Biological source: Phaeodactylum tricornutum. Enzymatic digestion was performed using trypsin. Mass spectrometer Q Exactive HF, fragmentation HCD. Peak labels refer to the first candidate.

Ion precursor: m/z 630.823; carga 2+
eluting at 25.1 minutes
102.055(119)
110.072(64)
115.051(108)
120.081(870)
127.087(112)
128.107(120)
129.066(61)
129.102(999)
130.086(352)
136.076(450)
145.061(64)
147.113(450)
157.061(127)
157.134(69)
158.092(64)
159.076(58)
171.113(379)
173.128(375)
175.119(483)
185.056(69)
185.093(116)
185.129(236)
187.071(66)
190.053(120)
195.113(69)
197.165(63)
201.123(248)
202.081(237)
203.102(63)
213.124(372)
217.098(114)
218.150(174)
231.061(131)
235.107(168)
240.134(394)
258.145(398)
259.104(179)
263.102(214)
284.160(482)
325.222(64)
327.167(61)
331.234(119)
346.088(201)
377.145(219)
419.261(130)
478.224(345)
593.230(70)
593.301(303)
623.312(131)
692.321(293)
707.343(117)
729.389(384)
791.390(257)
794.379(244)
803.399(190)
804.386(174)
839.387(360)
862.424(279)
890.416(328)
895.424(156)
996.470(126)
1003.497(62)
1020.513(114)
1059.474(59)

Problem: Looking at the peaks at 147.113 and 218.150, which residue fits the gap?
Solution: The distance between the peaks is 71.037, which fits the residue mass of alanine (A), 71.037.

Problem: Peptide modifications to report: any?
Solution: No, there is none to report.

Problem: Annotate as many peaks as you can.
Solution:
- y1 +K, 147.113
- y2 +A, 218.150
- y3 +I, 331.234
- y9, 890.416
- y10 +L, 1003.497
- b2 +LG, 171.113
- b3 +S, 258.145
- y1-H2O, 129.102
- y1-NH3, 130.086
- y2-NH3, 201.123
- b3-H2O, 240.134
- internal SGG, 202.081
- Imm-E, 102.055

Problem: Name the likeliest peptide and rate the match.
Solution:
* LGSLSGGENDIAK - very high, 99%

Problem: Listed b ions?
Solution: b2 and b3.

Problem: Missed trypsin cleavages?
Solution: It has none.

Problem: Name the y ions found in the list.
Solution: y1, y2, y3, y9 and y10.

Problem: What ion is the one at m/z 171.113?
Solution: What appears at m/z 171.113 is b2, namely the first 2 residues (LG), charge 1+.